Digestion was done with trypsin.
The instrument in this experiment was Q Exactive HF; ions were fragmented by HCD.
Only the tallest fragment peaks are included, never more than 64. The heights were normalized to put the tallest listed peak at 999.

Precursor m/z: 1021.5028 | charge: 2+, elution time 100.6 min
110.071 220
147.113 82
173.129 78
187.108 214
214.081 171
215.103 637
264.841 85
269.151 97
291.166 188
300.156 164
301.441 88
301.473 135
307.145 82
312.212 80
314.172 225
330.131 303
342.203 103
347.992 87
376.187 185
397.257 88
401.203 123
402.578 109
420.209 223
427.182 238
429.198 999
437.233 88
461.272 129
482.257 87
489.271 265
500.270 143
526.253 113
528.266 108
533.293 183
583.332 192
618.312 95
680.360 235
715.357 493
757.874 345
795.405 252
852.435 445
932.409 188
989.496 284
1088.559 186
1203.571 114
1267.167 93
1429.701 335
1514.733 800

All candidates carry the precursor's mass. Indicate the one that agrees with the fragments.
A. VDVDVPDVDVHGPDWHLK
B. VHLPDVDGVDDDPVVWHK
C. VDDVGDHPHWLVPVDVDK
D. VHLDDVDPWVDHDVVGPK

Result: A, VDVDVPDVDVHGPDWHLK.

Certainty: 99%
Fragment assignments: 429.198 b4 | 1514.733 y13 | 215.103 b2 | 852.435 y7 | 757.874 y13(2+) | 330.131 internal DVD | 989.496 y8 | 795.405 y6 | 427.182 internal DVPD | 680.360 y5-H2O | 314.172 b3 | 110.071 imm H | 187.108 a2 | 583.332 y4 | 1088.559 y9 | 500.270 a5 | 401.203 a4 | 526.253 internal PDVDV | 528.266 b5 | 397.257 y3 | 437.233 internal WHL | 147.113 y1